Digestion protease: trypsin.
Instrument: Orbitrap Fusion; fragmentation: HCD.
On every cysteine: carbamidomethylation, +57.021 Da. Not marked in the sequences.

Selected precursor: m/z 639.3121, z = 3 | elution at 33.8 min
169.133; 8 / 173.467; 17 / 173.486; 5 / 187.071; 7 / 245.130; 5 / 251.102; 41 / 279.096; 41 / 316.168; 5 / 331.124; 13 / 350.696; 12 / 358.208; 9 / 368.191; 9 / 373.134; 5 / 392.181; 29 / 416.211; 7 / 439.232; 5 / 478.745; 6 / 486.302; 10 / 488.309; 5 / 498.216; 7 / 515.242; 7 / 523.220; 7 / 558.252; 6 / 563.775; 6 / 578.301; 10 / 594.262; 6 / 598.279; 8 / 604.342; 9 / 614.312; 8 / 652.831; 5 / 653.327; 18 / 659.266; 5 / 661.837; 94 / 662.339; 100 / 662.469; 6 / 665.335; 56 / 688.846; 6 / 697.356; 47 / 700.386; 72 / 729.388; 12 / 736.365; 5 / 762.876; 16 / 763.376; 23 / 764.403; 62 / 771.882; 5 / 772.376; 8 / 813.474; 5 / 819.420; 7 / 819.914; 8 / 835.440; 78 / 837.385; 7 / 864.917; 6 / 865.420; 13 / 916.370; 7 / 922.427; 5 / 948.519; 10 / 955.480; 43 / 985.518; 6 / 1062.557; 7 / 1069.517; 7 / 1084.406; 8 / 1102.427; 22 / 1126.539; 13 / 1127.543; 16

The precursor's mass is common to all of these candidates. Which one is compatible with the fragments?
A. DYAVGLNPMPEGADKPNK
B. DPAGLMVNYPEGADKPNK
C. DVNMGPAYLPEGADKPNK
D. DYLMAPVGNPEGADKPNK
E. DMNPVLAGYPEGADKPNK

It's D: DYLMAPVGNPEGADKPNK. Ion matches (b and y): 6 for A, 4 for B, 4 for C, 15 for D and 5 for E.

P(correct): 99%
Fragment ions: [(251.102, "a2"), (279.096, "b2"), (316.168, "int LMA"), (358.208, "y3"), (368.191, "int PVGN"), (373.134, "int EGAD"), (392.181, "b3"), (486.302, "y4"), (523.220, "b4"), (563.775, "y11^2"), (594.262, "b5"), (598.279, "int PEGADK"), (652.831, "y13-H2O^2"), (653.327, "y13-NH3^2"), (661.837, "y13^2"), (662.339, "y13^2 M+1"), (688.846, "y14-NH3^2"), (697.356, "y14^2"), (729.388, "y7"), (762.876, "y15^2"), (763.376, "y15^2 M+1"), (772.376, "b7-H2O"), (819.420, "y16^2"), (955.480, "y9"), (1069.517, "y10"), (1126.539, "y11"), (1127.543, "y11 M+1")]